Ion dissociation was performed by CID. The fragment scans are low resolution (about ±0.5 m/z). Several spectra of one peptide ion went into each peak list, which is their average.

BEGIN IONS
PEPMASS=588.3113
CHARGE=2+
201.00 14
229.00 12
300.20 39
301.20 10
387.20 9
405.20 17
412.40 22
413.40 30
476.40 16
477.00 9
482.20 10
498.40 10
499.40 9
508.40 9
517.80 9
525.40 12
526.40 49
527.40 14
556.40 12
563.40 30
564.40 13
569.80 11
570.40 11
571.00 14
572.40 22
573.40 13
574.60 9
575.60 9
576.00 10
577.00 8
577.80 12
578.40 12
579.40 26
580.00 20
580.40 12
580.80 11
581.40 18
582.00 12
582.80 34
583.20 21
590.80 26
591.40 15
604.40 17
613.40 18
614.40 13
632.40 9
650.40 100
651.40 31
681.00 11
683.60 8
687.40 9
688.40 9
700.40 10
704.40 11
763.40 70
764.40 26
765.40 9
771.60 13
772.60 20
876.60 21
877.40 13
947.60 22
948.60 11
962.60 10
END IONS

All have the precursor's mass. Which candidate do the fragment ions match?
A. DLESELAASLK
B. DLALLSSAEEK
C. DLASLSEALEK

Best fit: B

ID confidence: 99%
Identified fragments: 405.20 -> y3 +EEK, 476.40 -> y4 +A, 563.40 -> y5 +S, 650.40 -> y6 +S, 763.40 -> y7 +L, 876.60 -> y8 +L, 947.60 -> y9 +A, 300.20 -> b3 +DLA, 413.40 -> b4 +L, 526.40 -> b5 +L, 613.40 -> b6 +S, 700.40 -> b7 +S, 771.60 -> b8 +A, 632.40 -> y6-H2O, 508.40 -> b5-H2O, 579.40 -> parent-H2O++, 527.40 -> b5 isotope, 564.40 -> y5 isotope, 651.40 -> y6 isotope, 764.40 -> y7 isotope, 877.40 -> y8 isotope, 948.60 -> y9 isotope